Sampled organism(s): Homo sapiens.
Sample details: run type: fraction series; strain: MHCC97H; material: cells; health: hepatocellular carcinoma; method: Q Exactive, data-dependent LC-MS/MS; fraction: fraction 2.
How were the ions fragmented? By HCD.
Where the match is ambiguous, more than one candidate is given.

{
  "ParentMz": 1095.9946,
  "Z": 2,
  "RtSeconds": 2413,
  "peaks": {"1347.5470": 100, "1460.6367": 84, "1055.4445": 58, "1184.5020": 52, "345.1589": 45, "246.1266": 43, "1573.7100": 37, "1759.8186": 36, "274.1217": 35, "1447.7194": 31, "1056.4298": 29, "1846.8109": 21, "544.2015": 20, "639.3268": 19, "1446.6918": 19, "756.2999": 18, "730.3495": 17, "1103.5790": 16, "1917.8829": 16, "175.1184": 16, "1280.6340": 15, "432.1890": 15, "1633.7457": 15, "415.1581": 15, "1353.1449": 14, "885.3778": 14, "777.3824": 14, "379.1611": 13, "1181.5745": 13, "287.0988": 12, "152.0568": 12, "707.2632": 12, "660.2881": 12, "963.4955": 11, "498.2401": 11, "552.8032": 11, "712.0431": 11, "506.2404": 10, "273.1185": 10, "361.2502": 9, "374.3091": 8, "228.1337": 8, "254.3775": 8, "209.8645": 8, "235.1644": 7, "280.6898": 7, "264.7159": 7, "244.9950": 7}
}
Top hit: C(cam)LASGQILYEGLEYC(cam)EER with an M+1 precursor - probable, 90%
PTMs: carbamidomethylation on C1 and carbamidomethylation on C15 | Matched intensity: 52% | Protein match: Protein ELYS (AHCTF1, Q8WYP5) | Protein positions: 313-330
Assignments: y1 175.1184 | y5 756.2999 | y8 1055.4445 | y9 1184.5020 | y10 1347.5470 | y11 1460.6367 | y12 1573.7100 | b2 274.1217 | b3 345.1589 | b4 432.1890 | b7 730.3495 | a2 246.1266 | SGQ internal 273.1185